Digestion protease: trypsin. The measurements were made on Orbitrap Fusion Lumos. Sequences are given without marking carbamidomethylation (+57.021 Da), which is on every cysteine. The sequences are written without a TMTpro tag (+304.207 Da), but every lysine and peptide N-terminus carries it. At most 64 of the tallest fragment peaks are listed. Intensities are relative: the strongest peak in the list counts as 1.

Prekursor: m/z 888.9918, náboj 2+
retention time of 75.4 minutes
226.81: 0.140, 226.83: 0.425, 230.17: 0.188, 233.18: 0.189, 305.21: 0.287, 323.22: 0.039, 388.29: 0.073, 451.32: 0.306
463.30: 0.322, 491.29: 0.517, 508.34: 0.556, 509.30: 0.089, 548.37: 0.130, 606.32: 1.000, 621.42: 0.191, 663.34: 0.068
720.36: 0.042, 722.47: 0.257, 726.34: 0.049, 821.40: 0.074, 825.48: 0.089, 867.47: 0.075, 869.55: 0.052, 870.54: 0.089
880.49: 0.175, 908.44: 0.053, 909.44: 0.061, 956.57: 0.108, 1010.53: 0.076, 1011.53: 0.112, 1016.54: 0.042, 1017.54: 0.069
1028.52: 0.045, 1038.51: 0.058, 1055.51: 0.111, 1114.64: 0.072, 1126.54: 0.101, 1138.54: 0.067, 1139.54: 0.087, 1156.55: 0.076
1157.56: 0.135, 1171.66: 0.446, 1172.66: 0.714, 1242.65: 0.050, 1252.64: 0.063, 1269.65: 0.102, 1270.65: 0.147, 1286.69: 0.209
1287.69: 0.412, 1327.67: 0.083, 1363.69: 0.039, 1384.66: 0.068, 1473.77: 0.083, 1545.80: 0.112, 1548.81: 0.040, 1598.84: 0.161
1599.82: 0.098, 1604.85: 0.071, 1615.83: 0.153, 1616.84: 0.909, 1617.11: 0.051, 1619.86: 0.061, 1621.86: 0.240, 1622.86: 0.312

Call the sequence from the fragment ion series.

The precursor ion (m/z 888.9918, charge 2+) has a neutral mass of 1775.969 Da.

y ladder from the C-terminus, baseline water + proton = 19.018:
y1 451.32: +432.30 = K(+304.21)
y2 508.34: +57.02 = G
y3 621.42: +113.08 = L/I
y4 722.47: +101.05 = T
y5 869.55: +147.08 = F
y6 956.57: +87.02 = S
y8 1114.64: +158.07 = a gap (could be A + S, or G + T, in either order)
y9 1171.66: +57.02 = G
y10 1286.69: +115.03 = perhaps D
Last y -> MH+ (whole peptide): 490.29 = W with the terminal +304.21

b ladder from the N-terminus, baseline proton = 1.007:
b1 491.29: +490.28 = W with the terminal +304.21
b2 606.32: +115.03 = perhaps D
b3 663.34: +57.02 = G
b4 720.36: +57.02 = G
b5 821.40: +101.04 = T
b6 908.44: +87.04 = S
b7 1055.51: +147.07 = F
b8 1156.55: +101.04 = T
Final b -> MH+ less water: 602.42 = an unread stretch

Putting the steps together: W[115.03 Da]GGTSFTLGK. This is not a full sequence. Each L may be isoleucine.

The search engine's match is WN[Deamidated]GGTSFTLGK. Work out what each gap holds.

N[Deamidated] weighs 115.027, for the gap of 115.03.
Calculated mass 1775.970 Da; observed 1775.969 Da.

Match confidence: confident
Fragment assignments:
y1: 451.32
y2: 508.34
y3: 621.42
y4: 722.47
y5: 869.55
y6: 956.57
y8: 1114.64
y9: 1171.66
y10: 1286.69
b1: 491.29
b2: 606.32
b3: 663.34
b4: 720.36
b5: 821.40
b6: 908.44
b7: 1055.51
b8: 1156.55
b8-H2O: 1138.54
b8-NH3: 1139.54
a1: 463.30
tag ion: 305.21
b6 13C: 909.44